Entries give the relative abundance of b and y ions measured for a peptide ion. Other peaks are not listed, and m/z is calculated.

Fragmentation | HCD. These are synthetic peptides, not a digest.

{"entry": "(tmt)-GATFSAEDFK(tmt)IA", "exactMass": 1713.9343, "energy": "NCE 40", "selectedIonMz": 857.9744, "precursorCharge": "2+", "data": {"287.19": [62, "b1"], "358.23": [67, "b2"], "459.28": [85, "b3"], "560.40": [28, "y3"], "606.34": [44, "b4"], "693.38": [51, "b5"], "707.47": [71, "y4"], "756.91": [39, "b10^2+"], "764.41": [29, "b6"], "822.49": [29, "y5"], "893.46": [38, "b7"], "1008.48": [100, "b8"], "1155.55": [19, "b9"], "1357.72": [11, "y10"]}}

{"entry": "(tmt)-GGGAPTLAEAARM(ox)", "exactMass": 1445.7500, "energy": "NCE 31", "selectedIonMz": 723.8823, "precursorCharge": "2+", "data": {"166.05": [10, "y1"], "287.19": [17, "b1"], "322.15": [3, "y2"], "344.21": [10, "b2"], "393.19": [6, "y3"], "401.23": [22, "b3"], "464.23": [33, "y4"], "472.27": [77, "b4"], "569.32": [2, "b5"], "593.27": [2, "y5"], "641.36": [100, "b12^2+"], "664.31": [5, "y6"], "670.37": [40, "b6"], "777.39": [2, "y7"], "783.46": [19, "b7"], "854.49": [15, "b8"], "975.49": [14, "y9"], "983.54": [27, "b9"], "1046.53": [2, "y10"], "1054.57": [8, "b10"], "1125.61": [7, "b11"], "1160.57": [1, "y12"]}}

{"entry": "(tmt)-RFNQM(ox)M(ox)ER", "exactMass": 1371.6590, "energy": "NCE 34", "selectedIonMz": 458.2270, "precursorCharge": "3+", "data": {"175.12": [100, "y1"], "193.64": [15, "b1^2+"], "267.17": [4, "b2^2+"], "304.16": [29, "y2"], "324.19": [29, "b3^2+"], "388.22": [26, "b4^2+"], "451.20": [26, "y3"], "461.74": [25, "b5^2+"], "533.34": [6, "b2"], "535.26": [15, "b6^2+"], "599.78": [9, "b7^2+"], "647.38": [6, "b3"]}}

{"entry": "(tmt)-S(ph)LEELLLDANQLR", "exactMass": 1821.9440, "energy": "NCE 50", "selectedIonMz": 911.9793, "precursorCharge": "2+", "data": {"175.12": [92, "y1"], "288.20": [20, "y2"], "397.17": [20, "b1"], "416.26": [9, "y3"], "530.30": [7, "y4"], "601.34": [100, "y5"], "639.30": [7, "b3"], "716.37": [6, "y6"], "768.34": [16, "b4"], "829.45": [6, "y7"], "881.42": [9, "b5"], "942.54": [5, "y8"], "1055.62": [4, "y9"], "1184.66": [4, "y10"]}}